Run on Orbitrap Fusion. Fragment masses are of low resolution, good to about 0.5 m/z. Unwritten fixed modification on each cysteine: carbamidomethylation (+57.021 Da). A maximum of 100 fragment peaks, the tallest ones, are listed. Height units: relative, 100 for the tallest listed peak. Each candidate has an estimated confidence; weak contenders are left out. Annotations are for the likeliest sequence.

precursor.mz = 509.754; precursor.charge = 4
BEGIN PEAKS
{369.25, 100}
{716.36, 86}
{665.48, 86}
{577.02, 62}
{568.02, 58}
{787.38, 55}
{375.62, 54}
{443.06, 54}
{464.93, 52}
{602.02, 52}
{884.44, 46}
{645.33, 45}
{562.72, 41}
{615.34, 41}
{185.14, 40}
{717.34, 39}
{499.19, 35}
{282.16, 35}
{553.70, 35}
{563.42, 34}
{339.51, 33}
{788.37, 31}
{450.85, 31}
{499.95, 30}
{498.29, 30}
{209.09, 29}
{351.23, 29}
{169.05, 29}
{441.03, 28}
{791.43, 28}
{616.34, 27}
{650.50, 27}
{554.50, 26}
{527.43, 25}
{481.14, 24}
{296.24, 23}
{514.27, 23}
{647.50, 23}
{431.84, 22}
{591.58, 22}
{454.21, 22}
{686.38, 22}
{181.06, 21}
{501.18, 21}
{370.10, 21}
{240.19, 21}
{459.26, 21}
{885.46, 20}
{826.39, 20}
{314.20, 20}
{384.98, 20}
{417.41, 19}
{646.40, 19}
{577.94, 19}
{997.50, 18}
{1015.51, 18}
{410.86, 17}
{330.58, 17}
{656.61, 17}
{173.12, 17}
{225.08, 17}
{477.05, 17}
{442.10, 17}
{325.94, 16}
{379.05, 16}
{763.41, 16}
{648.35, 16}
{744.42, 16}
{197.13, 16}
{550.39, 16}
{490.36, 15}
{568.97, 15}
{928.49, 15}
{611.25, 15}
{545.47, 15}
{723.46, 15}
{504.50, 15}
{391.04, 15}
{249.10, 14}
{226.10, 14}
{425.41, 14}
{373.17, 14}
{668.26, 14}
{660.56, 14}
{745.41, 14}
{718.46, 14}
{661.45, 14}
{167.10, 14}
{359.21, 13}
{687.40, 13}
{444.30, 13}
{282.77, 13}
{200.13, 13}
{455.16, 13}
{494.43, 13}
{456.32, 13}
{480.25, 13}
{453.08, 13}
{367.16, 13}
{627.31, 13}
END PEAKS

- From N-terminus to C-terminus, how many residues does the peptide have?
  Length: 18 residues.

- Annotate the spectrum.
  167.10 (y1-H2O+) | 185.14 (y1+) | 296.24 (b5++) | 339.51 (b9+++ or b6++) | 351.23 (y3-H2O+) | 367.16 (b3+) | 369.25 (y3+) | 370.10 (y3+ 13C) | 454.21 (b4+) | 464.93 (b8++ or b13+++) | 480.25 (y4-H2O+) | 498.29 (y4+) | 577.02 (b10++) | 627.31 (y5-H2O+) | 645.33 (y5+) | 646.40 (y5+ 13C) | 716.36 (y6+) | 717.34 (y6+ 13C) | 723.46 (y13++) | 763.41 (a7+) | 787.38 (y7+) | 788.37 (y7+ 13C) | 791.43 (b7+) | 884.44 (y8+) | 885.46 (y8+ 13C) | 928.49 (b8+) | 997.50 (b9-H2O+) | 1015.51 (b9+)

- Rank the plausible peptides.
  R[Label:13C(6)15N(4)]AESHSLHSHPAAFEPSR[Label:13C(6)15N(4)] [0.99]

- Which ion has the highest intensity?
  m/z 369.25 corresponds to y3+, i.e. the last 3 residues (PSR), charge 1+.

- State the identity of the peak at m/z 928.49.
  The ion at m/z 928.49 is b8+, corresponding to the first 8 residues (RAESHSLH), charge 1+.